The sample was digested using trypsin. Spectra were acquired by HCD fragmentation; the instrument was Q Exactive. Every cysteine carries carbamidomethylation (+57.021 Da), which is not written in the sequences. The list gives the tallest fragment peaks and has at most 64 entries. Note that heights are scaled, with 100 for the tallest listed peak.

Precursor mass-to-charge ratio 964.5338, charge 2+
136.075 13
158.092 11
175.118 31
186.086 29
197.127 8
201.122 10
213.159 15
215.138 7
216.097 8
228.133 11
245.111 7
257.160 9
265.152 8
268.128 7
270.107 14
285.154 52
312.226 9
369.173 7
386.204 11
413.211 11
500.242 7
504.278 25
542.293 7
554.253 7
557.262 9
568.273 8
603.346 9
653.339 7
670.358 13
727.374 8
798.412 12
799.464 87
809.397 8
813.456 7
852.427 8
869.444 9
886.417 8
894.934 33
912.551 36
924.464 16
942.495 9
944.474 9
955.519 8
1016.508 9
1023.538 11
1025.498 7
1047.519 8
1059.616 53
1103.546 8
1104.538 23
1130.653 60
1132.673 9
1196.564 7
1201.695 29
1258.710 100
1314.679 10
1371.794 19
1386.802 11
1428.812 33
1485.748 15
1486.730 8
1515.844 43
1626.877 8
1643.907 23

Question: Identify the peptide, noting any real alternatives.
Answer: NAVQSGLGAAFLPVVSIER (0.99)

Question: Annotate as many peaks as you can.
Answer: 158.09 is a2, 175.12 is y1, 186.09 is b2, 197.13 is internal PV, 201.12 is internal SI, 216.10 is internal QS, 228.13 is internal VQ, 257.16 is a3, 268.13 is b3-NH3, 285.15 is b3, 386.20 is internal AVQS, 413.21 is b4, 500.24 is b5, 504.28 is y4, 557.26 is b6, 603.35 is y5, 670.36 is b7, 727.37 is b8, 798.41 is b9, 799.46 is y7, 813.46 is y16-H2O 2+, 852.43 is b10-NH3, 869.44 is b10, 912.55 is y8, 955.52 is prec-H2O 2+, 1016.51 is b11, 1059.62 is y9, 1130.65 is y10, 1201.70 is y11, 1258.71 is y12, 1371.79 is y13, 1428.81 is y14, 1515.84 is y15, 1626.88 is y16-NH3, 1643.91 is y16

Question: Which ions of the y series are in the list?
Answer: y1, y4, y5, y7, y8, y9, y10, y11, y12, y13, y14, y15 and y16.